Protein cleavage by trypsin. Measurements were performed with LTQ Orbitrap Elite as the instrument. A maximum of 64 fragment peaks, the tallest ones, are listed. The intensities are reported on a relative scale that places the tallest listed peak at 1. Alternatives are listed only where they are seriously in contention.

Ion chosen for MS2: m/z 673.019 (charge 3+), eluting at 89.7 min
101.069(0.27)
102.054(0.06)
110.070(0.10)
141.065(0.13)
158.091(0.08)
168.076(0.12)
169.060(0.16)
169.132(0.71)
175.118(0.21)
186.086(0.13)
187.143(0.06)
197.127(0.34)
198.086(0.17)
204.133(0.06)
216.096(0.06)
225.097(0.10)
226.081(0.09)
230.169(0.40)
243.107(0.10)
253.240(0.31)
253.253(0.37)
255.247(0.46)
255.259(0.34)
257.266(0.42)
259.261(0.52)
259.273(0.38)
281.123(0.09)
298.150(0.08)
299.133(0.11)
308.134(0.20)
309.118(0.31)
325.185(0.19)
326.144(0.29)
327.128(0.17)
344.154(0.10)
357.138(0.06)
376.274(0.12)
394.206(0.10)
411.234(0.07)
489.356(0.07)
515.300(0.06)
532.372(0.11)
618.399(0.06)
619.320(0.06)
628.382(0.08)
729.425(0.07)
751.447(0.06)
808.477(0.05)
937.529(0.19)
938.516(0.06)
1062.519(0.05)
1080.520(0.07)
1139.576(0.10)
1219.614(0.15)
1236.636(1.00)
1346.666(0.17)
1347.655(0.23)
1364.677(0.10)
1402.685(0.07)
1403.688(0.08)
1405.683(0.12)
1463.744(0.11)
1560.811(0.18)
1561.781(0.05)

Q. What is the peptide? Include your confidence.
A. QGGTIPVQPSDEFEK(+229.16)R
ID confidence: near certain

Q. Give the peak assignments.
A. {"101.069": "a1", "102.054": "immonium E", "158.091": "a2", "168.076": "b2-H2O", "169.060": "b2-NH3", "175.118": "y1", "186.086": "b2", "198.086": "int GGT-H2O", "216.096": "int GGT", "225.097": "b3-H2O", "226.081": "b3-NH3", "230.169": "whole tag", "243.107": "b3", "325.185": "int PVQ", "326.144": "b4-H2O", "327.128": "b4-NH3", "344.154": "b4", "532.372": "y2", "808.477": "y4", "937.529": "y5", "1062.519": "b11-H2O", "1080.520": "b11", "1139.576": "y7", "1219.614": "y8-NH3", "1236.636": "y8", "1346.666": "y9-H2O", "1347.655": "y9-NH3", "1364.677": "y9", "1463.744": "y10", "1560.811": "y11"}